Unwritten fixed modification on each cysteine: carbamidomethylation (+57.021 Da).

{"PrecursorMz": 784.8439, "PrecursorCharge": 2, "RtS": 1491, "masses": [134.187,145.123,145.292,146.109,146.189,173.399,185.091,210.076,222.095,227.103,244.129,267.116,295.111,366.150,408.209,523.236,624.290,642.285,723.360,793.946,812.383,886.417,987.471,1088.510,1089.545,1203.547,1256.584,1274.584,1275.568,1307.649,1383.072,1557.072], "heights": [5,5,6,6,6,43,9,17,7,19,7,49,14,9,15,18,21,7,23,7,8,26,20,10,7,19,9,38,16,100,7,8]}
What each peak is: y4 408.209, y5 523.236, y6 624.290, y7 723.360, y8 886.417, y9 987.471, y10 1088.510, y11 1203.547, y12 1274.584, b2 295.111, b3 366.150, y12-H2O 1256.584, a2 267.116
Match: MYADTTYVTN(deam)SSSK, 99%
Mods: deamidation on N10 | Theoretical neutral mass: 1567.6712 Da | Error: +1.3 ppm | Intensity explained: 48% | Bonds covered: 9 of 13 | Source protein: N,N-dimethylformamidase beta subunit-like C-terminal domain-containing protein (FEAC_25180, A0A0D8FRJ6) | Taxon: Ferrimicrobium acidiphilum | Measured neutral mass: 1567.673 Da | Order taken from the database: M1-Y2, S11-K14

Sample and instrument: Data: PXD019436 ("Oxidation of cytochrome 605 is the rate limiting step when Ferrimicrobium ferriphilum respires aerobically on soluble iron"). The sample material stems from Ferrimicrobium acidiphilum DSM 19497. The proteins had been digested by trypsin. MS2 spectra: HCD, acquired on Orbitrap Fusion.